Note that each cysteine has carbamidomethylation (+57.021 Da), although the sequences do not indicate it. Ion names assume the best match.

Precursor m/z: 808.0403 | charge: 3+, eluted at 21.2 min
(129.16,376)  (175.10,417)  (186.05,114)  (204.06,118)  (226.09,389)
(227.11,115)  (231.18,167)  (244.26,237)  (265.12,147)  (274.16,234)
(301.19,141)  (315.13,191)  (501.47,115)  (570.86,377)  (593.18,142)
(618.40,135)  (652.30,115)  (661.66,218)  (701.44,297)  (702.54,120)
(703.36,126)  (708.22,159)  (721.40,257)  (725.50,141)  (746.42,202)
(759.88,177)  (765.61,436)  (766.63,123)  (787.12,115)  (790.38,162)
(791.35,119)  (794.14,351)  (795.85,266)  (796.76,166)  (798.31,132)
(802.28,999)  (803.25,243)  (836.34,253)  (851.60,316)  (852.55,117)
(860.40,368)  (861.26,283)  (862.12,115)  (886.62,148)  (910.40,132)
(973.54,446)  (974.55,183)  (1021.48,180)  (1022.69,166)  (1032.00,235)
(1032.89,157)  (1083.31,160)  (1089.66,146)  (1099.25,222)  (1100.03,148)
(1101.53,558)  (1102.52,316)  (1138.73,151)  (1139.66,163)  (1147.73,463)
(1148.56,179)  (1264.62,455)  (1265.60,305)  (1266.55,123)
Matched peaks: 175.10 y1 +R | 618.40 y4 +QWE | 746.42 y5 +Q | 860.40 y6 +N | 973.54 y7 +I | 1101.53 y8 +Q | 1264.62 y9 +Y | 701.44 y10^2 +H | 794.14 y12^2 +GK | 851.60 y13^2 +N[Deamidated] | 1099.25 y17^2 | 1147.73 y18^2 +P | 226.09 b2 +KP | 721.40 b6 | 836.34 b7 +N[Deamidated] | 1021.48 b9 +GK | 725.50 b12^2 +HYQ | 265.12 b3-H2O | 703.36 b6-H2O | 570.86 b10-H2O^2 | 652.30 b11-H2O^2 | 765.61 y11^2 or y18^3 | 802.28 prec-H2O^3 | 974.55 y7 M+1 | 1102.52 y8 M+1 | 1265.60 y9 M+1
Suggested sequence: KPGCYDN[Deamidated]GKHYQINQQWER - 98%
Mods: deamidation on N7 | Monoisotopic mass: 2421.0920 Da | Error: +2.9 ppm | Share of listed intensity explained: 57% | Bond coverage: 12 of 18 | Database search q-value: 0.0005 | Neutral mass: 2421.099 Da | Residues whose order the peaks leave open: G3-D6, G8-K9, Q16-E18

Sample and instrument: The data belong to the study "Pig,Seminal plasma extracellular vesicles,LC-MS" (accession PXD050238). The sample was prepared from Sus scrofa domesticus. Sample details: strain: Yorkshire; material: seminal plasma extracellular vesicles; extract: ultracentrifugation-isolated vesicles, urea lysis, FASP trypsin digest. Peptides were generated by digestion with trypsin. Instrument = Orbitrap Fusion; fragmentation = HCD. Fragment masses are of low resolution, good to about 0.5 m/z.